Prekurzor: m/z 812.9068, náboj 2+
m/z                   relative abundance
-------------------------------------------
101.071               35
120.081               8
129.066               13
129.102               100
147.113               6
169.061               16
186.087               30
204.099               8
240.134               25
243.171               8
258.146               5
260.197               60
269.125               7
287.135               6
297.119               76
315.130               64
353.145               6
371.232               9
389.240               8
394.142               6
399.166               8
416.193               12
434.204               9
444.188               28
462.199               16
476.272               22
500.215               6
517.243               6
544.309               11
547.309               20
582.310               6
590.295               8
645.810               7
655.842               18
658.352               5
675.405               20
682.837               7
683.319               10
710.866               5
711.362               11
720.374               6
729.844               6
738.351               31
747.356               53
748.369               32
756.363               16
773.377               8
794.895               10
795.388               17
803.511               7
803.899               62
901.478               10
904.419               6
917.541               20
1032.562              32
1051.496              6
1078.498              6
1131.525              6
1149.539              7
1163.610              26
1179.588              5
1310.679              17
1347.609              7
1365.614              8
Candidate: EGQFMDNKKASEKL
Posterior probability: 0.99
Modified residues: none
Explained intensity: 69%
Bonds covered: 10 of 13
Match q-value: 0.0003
Order not shown by the fragments: E1-Q3, N7-K8
Fragment assignments: imm(Q) 101.07 | imm(F) 120.08 | b2-H2O 169.06 | int GQ 186.09 | int EK-H2O 240.13 | y2-NH3 243.17 | int EK 258.15 | y2 260.20 | a3 287.14 | b3-H2O 297.12 | b3 315.13 | y3-H2O 371.23 | y3 389.24 | int FMD 394.14 | a4 434.20 | b4-H2O 444.19 | b4 462.20 | y4 476.27 | y5 547.31 | y10++ 582.31 | y11++ 655.84 | y6 675.41 | y12-H2O++ 710.87 | y12-NH3++ 711.36 | b13-H2O++ 738.35 | b13++ 747.36 | precursor-H2O++ 803.90 | y8 917.54 | y9 1032.56 | b9 1078.50 | b10-H2O 1131.53 | b10 1149.54 | y10 1163.61 | y11 1310.68 | b12-H2O 1347.61 | b12 1365.61

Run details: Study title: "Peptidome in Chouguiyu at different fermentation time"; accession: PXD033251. Species sampled: Siniperca chuatsi. The study profiles the peptidome of Chouguiyu, a traditional fermented mandarin fish, after 0, 4 and 8 days of fermentation, with three samples per time point. It aims to identify ACE inhibitory peptides, their precursor proteins, and the microbes whose proteases may form them. Recorded for this sample: material: fermented fish (Chouguiyu); treatment: spontaneous fermentation; time: 8 days fermentation; extract: peptide extract (0.01 M HCl, ethanol deproteinised). These peptides were analyzed without prior protease digestion. The spectra come from Q Exactive HF, and fragmentation was by HCD.